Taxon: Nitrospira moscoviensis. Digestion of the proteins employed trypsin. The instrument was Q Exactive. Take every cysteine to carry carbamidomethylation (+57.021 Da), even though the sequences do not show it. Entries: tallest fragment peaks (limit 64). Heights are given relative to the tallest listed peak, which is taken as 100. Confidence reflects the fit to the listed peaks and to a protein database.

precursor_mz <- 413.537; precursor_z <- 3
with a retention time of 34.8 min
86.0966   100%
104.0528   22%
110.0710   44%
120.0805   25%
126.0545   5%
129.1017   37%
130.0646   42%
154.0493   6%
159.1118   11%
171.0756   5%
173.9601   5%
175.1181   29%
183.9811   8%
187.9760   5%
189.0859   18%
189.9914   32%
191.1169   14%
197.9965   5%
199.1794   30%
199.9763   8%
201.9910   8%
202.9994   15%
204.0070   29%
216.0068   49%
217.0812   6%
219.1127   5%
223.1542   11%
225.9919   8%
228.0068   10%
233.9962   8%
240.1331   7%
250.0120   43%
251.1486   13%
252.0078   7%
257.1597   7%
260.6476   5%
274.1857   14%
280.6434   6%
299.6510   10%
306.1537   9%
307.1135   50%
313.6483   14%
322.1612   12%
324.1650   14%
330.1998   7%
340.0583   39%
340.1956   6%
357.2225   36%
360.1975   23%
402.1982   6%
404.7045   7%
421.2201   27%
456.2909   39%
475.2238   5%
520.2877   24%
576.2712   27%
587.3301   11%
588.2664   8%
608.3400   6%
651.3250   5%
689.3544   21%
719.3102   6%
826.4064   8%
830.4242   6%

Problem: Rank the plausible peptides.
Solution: {"SEKGWMVM(+15.99)VR": 0.99}

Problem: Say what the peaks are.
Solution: imm(M) 104.0528; y1 175.1181; a2 189.0859; b2 217.0812; y2-NH3 257.1597; y4^2 260.6476; y2 274.1857; y3-CH4SO 357.2225; b4 402.1982; y3 421.2201; y4-CH4SO 456.2909; y4 520.2877; y5-CH4SO 587.3301; b5 588.2664; y5 651.3250; b6 719.3102; y7-CH4SO 830.4242
Further peaks fit a co-eluting peptide: LISVHLTDGQR, charge 3, m/z 413.56; its peaks: y3 360.1975; y4 475.2238; y5 576.2712; y6 689.3544; y7 826.4064